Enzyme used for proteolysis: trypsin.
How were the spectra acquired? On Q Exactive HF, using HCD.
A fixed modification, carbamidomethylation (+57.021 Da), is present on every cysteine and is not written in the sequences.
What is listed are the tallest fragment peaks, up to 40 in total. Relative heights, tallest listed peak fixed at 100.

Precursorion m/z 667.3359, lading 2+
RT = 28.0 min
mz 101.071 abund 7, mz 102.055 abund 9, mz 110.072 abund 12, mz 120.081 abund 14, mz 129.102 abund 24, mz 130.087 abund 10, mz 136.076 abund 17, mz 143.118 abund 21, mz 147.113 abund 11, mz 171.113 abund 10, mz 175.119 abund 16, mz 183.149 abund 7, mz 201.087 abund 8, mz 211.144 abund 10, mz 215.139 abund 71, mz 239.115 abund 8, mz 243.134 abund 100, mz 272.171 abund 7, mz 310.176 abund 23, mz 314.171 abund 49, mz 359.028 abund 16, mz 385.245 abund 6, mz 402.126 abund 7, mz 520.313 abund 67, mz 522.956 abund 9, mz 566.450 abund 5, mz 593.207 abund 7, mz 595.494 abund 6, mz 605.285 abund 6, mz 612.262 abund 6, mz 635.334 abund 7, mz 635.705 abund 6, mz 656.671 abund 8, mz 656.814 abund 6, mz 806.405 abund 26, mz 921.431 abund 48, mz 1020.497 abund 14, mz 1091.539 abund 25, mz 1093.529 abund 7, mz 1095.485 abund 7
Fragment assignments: no ion series assigned
Assignment: not identified
Neutral mass: 1332.657 Da